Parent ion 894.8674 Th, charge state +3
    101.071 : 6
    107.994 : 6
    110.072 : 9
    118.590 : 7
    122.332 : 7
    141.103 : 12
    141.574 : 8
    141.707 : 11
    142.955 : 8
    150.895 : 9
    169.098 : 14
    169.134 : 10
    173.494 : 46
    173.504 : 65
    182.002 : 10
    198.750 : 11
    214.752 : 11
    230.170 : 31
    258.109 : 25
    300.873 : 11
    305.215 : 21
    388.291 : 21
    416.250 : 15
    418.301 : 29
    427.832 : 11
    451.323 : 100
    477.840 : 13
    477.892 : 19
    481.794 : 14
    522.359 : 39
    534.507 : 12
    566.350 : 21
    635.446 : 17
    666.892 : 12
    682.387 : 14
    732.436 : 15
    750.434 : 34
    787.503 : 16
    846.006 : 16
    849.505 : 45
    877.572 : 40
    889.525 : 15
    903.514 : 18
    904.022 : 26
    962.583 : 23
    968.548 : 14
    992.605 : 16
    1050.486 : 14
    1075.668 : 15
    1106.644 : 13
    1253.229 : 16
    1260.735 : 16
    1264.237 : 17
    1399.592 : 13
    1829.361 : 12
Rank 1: (+304.21)-LQQLEDK(+304.21)LNN(+0.98)ELLAK(+304.21) 0.99
Share of listed intensity explained: 35%
Bonds covered: 9 of 14
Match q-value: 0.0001
Protein: Alpha-1-antiproteinase (SERPINA1, P34955)
Protein positions: 282-296
Measured neutral mass: 2681.580 Da
Stretches of unproven order: Q2-L4, E5-K7, E11-L12
Peak annotations: 101.071 is imm. Q, 305.215 is whole tag, 418.301 is b_1, 451.323 is y_1, 522.359 is y_2, 635.446 is y_3, 732.436 is b_7^2+, 787.503 is b_4, 846.006 is b_9^2+, 877.572 is y_5, 903.514 is b_10^2+, 904.022 is b_10^2+ iso1, 992.605 is y_6, 1106.644 is y_7

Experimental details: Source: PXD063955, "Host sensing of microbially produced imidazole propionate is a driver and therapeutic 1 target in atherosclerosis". The sample was obtained from Mus musculus. The proteins were cleaved with trypsin. For these measurements the instrument was Orbitrap Fusion and fragmentation was done by HCD.